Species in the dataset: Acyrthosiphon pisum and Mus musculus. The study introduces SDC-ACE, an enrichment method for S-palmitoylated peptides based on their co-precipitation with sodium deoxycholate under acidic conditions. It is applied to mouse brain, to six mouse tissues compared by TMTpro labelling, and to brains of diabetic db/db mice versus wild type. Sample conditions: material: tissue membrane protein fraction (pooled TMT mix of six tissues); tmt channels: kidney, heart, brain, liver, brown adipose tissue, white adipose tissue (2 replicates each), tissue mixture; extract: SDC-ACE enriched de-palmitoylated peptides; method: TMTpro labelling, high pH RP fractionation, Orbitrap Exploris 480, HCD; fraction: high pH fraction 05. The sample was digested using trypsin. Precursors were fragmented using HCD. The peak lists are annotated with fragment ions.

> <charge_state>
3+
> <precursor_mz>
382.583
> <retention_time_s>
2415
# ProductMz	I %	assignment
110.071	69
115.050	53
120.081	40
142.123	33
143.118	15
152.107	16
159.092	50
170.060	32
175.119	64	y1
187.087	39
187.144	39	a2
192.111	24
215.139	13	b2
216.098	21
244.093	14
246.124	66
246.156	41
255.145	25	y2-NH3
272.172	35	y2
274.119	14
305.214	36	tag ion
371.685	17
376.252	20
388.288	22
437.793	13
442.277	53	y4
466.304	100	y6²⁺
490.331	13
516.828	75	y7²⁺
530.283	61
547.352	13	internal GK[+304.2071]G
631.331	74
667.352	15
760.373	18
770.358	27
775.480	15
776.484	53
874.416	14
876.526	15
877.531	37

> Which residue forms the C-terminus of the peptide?
Arginine (R).

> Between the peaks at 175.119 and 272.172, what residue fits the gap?
Delta = 97.053; match: proline (P) (residue mass 97.053).

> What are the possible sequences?
LTGK[+304.2071]GIPR - 0.99

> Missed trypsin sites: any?
Cleavage did not occur after K4; the total is 1.

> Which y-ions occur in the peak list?
y1, y2, y4, y6 and y7.

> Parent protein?
DnaJ homolog subfamily A member 3, mitochondrial (Dnaja3, Q99M87, Mus musculus), residues 388 to 395.